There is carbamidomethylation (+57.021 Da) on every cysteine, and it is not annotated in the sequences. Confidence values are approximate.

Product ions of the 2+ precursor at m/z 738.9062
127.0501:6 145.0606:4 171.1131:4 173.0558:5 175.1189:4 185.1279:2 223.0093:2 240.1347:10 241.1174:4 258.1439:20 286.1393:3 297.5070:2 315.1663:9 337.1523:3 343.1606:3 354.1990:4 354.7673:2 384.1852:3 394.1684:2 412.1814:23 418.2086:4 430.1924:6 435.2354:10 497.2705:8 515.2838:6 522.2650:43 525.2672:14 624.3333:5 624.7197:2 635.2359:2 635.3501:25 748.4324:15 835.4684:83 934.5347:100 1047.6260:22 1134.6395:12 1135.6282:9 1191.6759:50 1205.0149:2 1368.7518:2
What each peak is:
- y1 +R, 175.1189
- y3 +PY, 435.2354
- y4 +S, 522.2650
- y5 +I, 635.3501
- y6 +L, 748.4324
- y7 +S, 835.4684
- y8 +V, 934.5347
- y9 +I, 1047.6260
- y10 +S, 1134.6395
- y11 +G, 1191.6759
- b2 +N[+0.9840]G, 173.0558
- b3 +I, 286.1393
- b4 +G, 343.1606
- b5 +S, 430.1924
- y3-NH3, 418.2086
- b5-H2O, 412.1814
- b6-H2O, 525.2672
- b7-H2O, 624.3333
- a2, 145.0606
- a3, 258.1439
- a4, 315.1663
- internal-GI, 171.1131
First choice: N[+0.9840]GIGSIVSLISPYR (confidence 0.99)
Calculated mass: 1475.7984 Da | Explained intensity: 87% | Bonds covered: 11 of 13 | Protein match: Adenylyl-sulfate kinase (cysC, A0A060HMS6) | Location: 81-94 | Taxon: Nitrososphaera viennensis | Measured neutral mass: 1475.798 Da | Order not fixed by the main ion series: N1-G2, P12-Y13

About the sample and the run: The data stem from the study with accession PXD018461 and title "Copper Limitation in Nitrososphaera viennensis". Species of origin: Nitrososphaera viennensis EN76. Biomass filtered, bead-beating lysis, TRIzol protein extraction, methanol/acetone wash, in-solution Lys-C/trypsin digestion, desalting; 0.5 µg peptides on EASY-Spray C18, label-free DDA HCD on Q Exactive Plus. The sample: strain: EN76; material: cells; treatment: copper limitation (TETA chelator); time: 13 days; extract: TRIzol protein extract. Enzymatic digestion was performed using trypsin. Note that the instrument was Q Exactive Plus. Charge deconvolution was applied to those fragments whose charge was readable.